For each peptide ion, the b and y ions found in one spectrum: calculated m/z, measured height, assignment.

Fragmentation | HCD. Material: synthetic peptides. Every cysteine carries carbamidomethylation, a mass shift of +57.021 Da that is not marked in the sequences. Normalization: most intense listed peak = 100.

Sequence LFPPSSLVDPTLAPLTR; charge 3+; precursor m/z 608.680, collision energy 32
175.119;21.35 y1
243.655;16.81 y4^2
261.160;26.76 b2
434.766;34.01 y8^2
455.265;6.33 b4
486.303;100.00 y4
557.341;62.45 y5
670.425;28.08 y6
742.413;16.50 b7
771.472;23.13 y7
782.441;42.33 y15^2
868.525;69.43 y8

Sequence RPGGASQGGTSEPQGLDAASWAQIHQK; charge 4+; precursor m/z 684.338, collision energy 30
147.113;2.47 y1
254.161;3.25 b2
263.640;0.87 b6^2
275.171;5.94 y2
327.670;2.79 b7^2
356.180;9.50 b8^2
362.709;1.86 y6^2
384.691;6.05 b9^2
412.230;17.68 y3
435.215;10.13 b10^2
439.241;7.39 b5
478.731;3.63 b11^2
499.264;3.62 y8^2
518.267;6.30 y14^3
525.314;6.28 y4
526.273;5.57 b6
550.618;35.42 y15^3
570.301;2.14 y10^2
627.815;4.37 y11^2
653.373;9.37 y5
654.332;17.49 b7
656.325;2.30 y18^3
684.357;52.10 y12^2
711.353;10.70 b8
712.868;12.73 y13^2
724.410;14.21 y6
768.375;22.02 b9
776.897;4.35 y14^2
798.374;0.90 b17^2
825.423;100.00 y15^2
863.413;0.89 b26^3
869.411;14.39 b19^2
869.422;14.39 b10
889.945;2.56 y16^2
910.489;9.09 y7
933.461;3.85 y17^2
956.454;6.28 b11
997.521;13.06 y8
1041.006;2.57 y20^2
1041.485;2.73 b22^2
1085.497;17.58 b12
1139.596;6.22 y10
1254.623;7.39 y11
1367.707;0.70 y12
1424.728;4.72 y13

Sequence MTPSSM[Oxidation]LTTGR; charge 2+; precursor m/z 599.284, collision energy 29
175.119;4.15 y1
232.140;0.98 y2
233.095;9.84 b2
333.188;1.34 y3
434.236;5.06 y4
483.240;100.00 y9^2
533.763;6.01 y10^2
547.320;3.56 y5
694.355;3.16 y6
781.387;9.52 y7
868.419;10.53 y8
965.472;28.05 y9

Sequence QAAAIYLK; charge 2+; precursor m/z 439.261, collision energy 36
136.074;93.51 Y immonium
147.113;100.00 y1
200.103;8.27 b2
260.197;89.79 y2
268.676;0.98 y4^2
271.140;4.20 b3
342.177;4.62 b4
423.260;78.81 y3
455.261;1.16 b5
536.344;34.64 y4
607.381;29.17 y5
678.419;16.91 y6
731.409;0.52 b7
749.456;3.81 y7